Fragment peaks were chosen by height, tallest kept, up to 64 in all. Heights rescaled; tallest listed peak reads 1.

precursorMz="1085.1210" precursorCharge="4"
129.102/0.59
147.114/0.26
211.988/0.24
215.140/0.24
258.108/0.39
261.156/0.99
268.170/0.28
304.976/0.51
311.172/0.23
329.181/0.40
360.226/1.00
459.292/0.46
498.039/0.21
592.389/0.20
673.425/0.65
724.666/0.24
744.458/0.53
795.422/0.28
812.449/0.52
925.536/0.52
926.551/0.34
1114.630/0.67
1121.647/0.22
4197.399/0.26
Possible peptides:
- ITNIQEILPVLEQVVQQGKPLLLIAEDVEGEALATLVVNK 90%
Modified residues: none
Formula: C196H334N48O61
Calculated monoisotopic mass: 4336.4509 Da
Error: +0.9 ppm
Share of listed intensity explained: 78%
Residues the ladder does not order: I1-T2, I4-I7, P9-V10, L11-E29, G30-L33, T35-L36
Peaks accounted for:
m/z 129.102: y1-H2O
m/z 147.114: y1
m/z 215.140: b2
m/z 258.108: internal-QE
m/z 261.156: y2
m/z 311.172: b3-H2O
m/z 329.181: b3
m/z 360.226: y3
m/z 459.292: y4
m/z 673.425: y6
m/z 744.458: y7
m/z 795.422: b7-NH3
m/z 812.449: b7
m/z 925.536: b8
m/z 1114.630: y11
m/z 1121.647: b10

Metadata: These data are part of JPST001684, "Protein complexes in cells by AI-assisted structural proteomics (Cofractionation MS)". Origin (species): Bacillus subtilis subsp. subtilis str. 168. Sample details: strain: 168. Digested with trypsin. Acquisition instrument: Q Exactive.